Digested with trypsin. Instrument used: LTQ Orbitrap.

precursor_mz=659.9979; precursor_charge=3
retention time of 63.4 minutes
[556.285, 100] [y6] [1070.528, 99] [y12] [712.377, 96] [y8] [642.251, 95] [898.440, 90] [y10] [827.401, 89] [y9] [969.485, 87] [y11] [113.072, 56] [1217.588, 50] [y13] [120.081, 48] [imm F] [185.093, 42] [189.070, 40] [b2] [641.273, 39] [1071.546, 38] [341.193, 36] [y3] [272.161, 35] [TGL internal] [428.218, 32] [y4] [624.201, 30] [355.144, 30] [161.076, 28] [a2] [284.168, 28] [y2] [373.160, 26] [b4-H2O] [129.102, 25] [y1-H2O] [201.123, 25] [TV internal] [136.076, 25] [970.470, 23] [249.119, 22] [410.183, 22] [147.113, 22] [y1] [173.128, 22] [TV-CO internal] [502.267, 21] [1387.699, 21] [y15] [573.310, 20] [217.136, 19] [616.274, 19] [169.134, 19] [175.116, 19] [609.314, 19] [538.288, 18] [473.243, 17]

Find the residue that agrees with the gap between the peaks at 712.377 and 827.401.
The spacing of 115.024 matches aspartate (D), whose residue mass is 115.027.

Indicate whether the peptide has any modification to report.
No, none.

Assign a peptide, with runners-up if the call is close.
GMTTVTGLFTAADGVGASGHK
Confidence in the match: almost certain
Competing matches: n/a

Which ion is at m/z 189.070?
mz=189.070; ion=b2; description=the first 2 residues (GM), charge 1+